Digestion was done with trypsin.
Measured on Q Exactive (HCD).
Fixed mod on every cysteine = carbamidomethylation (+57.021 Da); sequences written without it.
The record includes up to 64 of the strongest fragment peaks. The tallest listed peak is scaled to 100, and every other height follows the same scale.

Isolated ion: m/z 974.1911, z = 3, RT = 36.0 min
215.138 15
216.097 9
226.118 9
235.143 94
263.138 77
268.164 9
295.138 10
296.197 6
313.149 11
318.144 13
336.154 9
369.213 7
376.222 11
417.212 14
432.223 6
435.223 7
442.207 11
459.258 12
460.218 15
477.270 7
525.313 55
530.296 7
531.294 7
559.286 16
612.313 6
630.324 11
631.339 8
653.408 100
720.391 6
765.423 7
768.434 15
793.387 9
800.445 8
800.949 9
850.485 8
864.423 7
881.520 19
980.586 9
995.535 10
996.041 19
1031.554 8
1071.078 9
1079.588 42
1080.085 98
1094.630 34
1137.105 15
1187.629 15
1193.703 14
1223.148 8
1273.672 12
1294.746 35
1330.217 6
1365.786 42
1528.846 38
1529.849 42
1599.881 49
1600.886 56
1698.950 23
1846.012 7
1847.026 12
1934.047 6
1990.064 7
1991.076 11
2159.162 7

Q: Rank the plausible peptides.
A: YVITATNPAGSFVAYATVNVLDKPGPVR
Reliability: almost certain
Also possible: n/a

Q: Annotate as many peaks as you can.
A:
653.41  y6
1080.09  y21(2+)+i
235.14  a2
263.14  b2
1600.89  y15+i
525.31  y5
1599.88  y15
1529.85  y14+i
1365.79  y13
1079.59  y21(2+)
1528.85  y14
1294.75  y12
1094.63  y10
1698.95  y16
881.52  y8
996.04  y19(2+)+i
559.29  int PAGSFV
768.43  y7
215.14  int IT
460.22  int PAGSF
1193.70  y11
318.14  int YAT-H2O
1847.03  y17+i
459.26  b4-H2O
376.22  b3
1991.08  y19+i
313.15  int TNP
995.54  y19(2+)
295.14  int TNP-H2O
800.95  y15(2+)+i
226.12  int PAG
216.10  int TN
1071.08  y21-NH3(2+)
980.59  y9
336.15  int YAT
631.34  b6-H2O
800.45  y15(2+)
477.27  b4
1990.06  y19
435.22  int YATV
1846.01  y17
530.30  b5-H2O

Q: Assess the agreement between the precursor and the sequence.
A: With a calculated m/z of 974.1904, the error comes to +0.7 ppm.